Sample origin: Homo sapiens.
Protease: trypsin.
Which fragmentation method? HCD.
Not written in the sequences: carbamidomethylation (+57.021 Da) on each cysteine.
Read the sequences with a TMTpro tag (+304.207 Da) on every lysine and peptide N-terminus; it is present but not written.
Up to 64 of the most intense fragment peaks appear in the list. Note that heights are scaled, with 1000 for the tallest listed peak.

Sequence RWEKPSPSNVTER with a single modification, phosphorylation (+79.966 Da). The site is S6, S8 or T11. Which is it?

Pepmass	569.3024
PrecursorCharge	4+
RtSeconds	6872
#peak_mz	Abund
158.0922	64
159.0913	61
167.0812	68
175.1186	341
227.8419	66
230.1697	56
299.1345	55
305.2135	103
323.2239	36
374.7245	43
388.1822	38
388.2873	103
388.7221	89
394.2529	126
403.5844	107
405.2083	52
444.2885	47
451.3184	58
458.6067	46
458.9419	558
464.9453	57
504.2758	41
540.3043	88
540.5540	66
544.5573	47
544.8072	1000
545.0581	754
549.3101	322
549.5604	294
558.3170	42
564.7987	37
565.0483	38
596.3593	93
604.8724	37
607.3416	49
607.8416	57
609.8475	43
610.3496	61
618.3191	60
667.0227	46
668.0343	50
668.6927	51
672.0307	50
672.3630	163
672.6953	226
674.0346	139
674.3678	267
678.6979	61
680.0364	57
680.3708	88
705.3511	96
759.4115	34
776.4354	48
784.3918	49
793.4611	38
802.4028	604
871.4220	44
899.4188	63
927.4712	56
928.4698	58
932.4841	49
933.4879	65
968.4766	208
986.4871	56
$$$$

Compatible with y6 at 705.3511 and y7 at 802.4028: S6. Not compatible: S8. The ion evidence from y5 at 618.3191, y6 at 705.3511 and y7 at 802.4028 matches a modified S6 and not a modification on T11. The modification is located at S6, i.e. RWEKPS[Phospho]PSNVTER.

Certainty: 99%
Labelled peaks: y1 at 175.1186, y3 at 405.2083, y4 at 504.2758, y5 at 618.3191, y6 at 705.3511, y7 at 802.4028, b3 at 776.4354, b3^2 at 388.7221, b4^2 at 604.8724, b4^3 at 403.5844, y1-17 at 158.0922, y3-17 at 388.1822, y7-18 at 784.3918, y8-98 at 871.4220, y9-98 at 968.4766, b3-17 at 759.4115, b4-17^2 at 596.3593, parent-98^4 at 544.8072, parent-18^4 at 564.7987, parent-17^4 at 565.0483, internal PSN at 299.1345, Imm-W at 159.0913, cleaved tag at 305.2135, parent-98^4+i at 545.0581